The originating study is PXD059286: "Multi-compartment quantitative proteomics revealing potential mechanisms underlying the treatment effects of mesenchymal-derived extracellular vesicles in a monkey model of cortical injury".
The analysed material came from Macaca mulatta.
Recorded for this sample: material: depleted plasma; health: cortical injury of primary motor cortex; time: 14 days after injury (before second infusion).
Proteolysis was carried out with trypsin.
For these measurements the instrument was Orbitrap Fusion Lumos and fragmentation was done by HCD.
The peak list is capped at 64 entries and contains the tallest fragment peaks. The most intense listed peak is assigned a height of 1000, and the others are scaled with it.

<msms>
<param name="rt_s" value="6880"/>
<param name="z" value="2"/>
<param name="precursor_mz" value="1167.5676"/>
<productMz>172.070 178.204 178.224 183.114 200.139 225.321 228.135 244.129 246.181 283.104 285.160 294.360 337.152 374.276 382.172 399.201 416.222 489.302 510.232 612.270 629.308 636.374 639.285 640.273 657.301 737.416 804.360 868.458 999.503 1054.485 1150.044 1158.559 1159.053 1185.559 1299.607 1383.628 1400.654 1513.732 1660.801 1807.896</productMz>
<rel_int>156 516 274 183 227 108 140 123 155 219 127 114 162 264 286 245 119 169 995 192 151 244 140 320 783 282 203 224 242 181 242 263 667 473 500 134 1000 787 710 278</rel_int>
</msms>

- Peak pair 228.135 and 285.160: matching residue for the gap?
  The step is 57.025; glycine (G) has residue mass 57.021 and matches it.

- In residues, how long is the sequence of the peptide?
  Residues: 20.

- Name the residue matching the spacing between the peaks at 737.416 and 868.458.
  The residue matching the gap of 131.042 is methionine (M), residue mass 131.040.

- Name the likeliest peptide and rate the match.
  QVGNQFFLTNGEMMTFDKVK
Certainty: secure

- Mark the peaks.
  246.181 y2, 374.276 y3, 489.302 y4, 636.374 y5, 737.416 y6, 868.458 y7, 999.503 y8, 1185.559 y10, 1299.607 y11, 1400.654 y12, 1513.732 y13, 1660.801 y14, 1807.896 y15, 228.135 b2, 285.160 b3, 399.201 b4, 1383.628 y12-NH3, 382.172 b4-NH3, 510.232 b5-NH3, 657.301 b6-NH3, 804.360 b7-NH3, 200.139 a2, 1158.559 prec-H2O^2, 1159.053 prec-NH3^2, 172.070 int. GN, 244.129 int. DK

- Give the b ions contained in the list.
  b2, b3 and b4.

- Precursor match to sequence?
  Since the calculated m/z is 1167.5665, the error works out to +1.0 ppm.

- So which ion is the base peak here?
  The ion observed at m/z 1400.654 is y12. It represents the last 12 residues (TNGEMMTFDKVK), charge 1+.

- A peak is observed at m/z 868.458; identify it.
  The ion at m/z 868.458 is y7, corresponding to the last 7 residues (MTFDKVK), charge 1+.